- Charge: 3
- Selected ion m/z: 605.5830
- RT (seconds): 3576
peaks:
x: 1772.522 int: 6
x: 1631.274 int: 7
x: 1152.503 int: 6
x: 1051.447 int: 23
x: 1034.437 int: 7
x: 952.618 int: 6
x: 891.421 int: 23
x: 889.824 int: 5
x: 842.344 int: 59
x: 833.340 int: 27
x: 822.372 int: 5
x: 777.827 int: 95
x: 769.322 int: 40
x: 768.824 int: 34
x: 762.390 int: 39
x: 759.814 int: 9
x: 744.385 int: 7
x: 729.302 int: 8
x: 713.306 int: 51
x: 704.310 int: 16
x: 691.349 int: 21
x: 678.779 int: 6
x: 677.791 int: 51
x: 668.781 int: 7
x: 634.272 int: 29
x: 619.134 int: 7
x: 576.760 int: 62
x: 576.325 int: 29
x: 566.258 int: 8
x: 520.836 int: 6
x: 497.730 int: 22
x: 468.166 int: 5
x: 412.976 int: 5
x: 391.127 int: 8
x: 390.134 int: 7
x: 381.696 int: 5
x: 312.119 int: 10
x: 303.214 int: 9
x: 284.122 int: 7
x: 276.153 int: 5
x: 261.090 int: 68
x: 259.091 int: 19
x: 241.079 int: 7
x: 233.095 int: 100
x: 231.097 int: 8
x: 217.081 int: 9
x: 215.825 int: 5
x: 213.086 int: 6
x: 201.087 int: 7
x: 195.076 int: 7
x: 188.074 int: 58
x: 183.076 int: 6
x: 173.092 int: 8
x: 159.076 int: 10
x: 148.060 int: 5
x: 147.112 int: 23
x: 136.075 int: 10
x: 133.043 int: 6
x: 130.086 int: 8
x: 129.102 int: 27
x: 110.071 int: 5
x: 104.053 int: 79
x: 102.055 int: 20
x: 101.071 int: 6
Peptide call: MEEASDTC(+57.02)EADC(+57.02)LRK, 99%
Molecular formula: C69H115N21O30S3
Calculated monoisotopic mass: 1813.7281 Da
Mass error: -0.5 ppm
From protein: Signal peptide, CUB and EGF-like domain-containing protein 1 (SCUBE1, Q8IWY4)
Position in protein: 558-572
Organism: Homo sapiens
Precursor neutral mass: 1813.727 Da
Residues the ladder does not order: C12-L13
Ions assigned: 147.112 = y1, 303.214 = y2, 576.325 = y4, 691.349 = y5, 762.390 = y6, 381.696 = y6++, 891.421 = y7, 1051.447 = y8, 1152.503 = y9, 576.760 = y9++, 634.272 = y10++, 677.791 = y11++, 713.306 = y12++, 777.827 = y13++, 842.344 = y14++, 261.090 = b2, 390.134 = b3, 129.102 = y1-H2O, 130.086 = y1-NH3, 744.385 = y6-H2O, 1034.437 = y8-NH3, 668.781 = y11-H2O++, 704.310 = y12-H2O++, 768.824 = y13-H2O++, 769.322 = y13-NH3++, 833.340 = y14-H2O++, 233.095 = a2, 159.076 = int. AS, 173.092 = int. EA-CO, 183.076 = int. EA-H2O, 201.087 = int. EA, 217.081 = int. DT, 231.097 = int. EE-CO, 241.079 = int. EE-H2O, 259.091 = int. EE, 391.127 = int. TC(+57.02)E, 102.055 = imm. E, 104.053 = imm. M, 133.043 = imm. C(cam)

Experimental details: Species of origin: Homo sapiens. Recorded for this sample: material: colorectal tissue, microdissected cells (FFPE); clinical group: normal mucosa. The proteins underwent trypsin digestion. MS/MS fragmentation: HCD.